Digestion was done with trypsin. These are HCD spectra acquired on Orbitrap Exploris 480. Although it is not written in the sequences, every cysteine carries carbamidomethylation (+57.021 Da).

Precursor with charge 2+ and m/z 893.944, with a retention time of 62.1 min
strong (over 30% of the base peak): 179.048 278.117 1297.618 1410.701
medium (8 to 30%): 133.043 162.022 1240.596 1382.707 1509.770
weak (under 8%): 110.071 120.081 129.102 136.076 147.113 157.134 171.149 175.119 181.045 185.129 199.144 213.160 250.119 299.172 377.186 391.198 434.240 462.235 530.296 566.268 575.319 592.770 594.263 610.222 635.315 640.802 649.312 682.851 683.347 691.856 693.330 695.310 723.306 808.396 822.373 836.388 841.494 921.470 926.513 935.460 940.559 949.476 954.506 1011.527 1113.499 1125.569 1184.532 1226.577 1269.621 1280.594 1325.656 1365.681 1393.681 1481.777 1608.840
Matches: {"LANYLIEHGNDGIVVC": "99%"}
Share of listed intensity explained: 78% | Bonds covered: 12 of 15 | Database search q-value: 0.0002
Peaks accounted for: 179.048 [y1] | 278.117 [y2] | 1297.618 [b12] | 1410.701 [b13] | 1509.770 [b14] | 1382.707 [a13] | 133.043 [imm(C(cam))] | 1240.596 [b11] | 954.506 [b8] | 299.172 [b3] | 649.312 [b12++] | 171.149 [int VV-CO] | 185.129 [b2] | 377.186 [y3] | 136.076 [imm(Y)] | 157.134 [a2] | 462.235 [b4] | 199.144 [int VV] | 575.319 [b5] | 434.240 [a4] | 1393.681 [b13-NH3] | 1280.594 [b12-NH3] | 1011.527 [b9] | 110.071 [imm(H)] | 1125.569 [b10] | 640.802 [b12-NH3++] | 1481.777 [a14] | 926.513 [a8] | 1608.840 [b15] | 213.160 [int IV] | 1325.656 [y12] | 1269.621 [a12] | 391.198 [int NYL]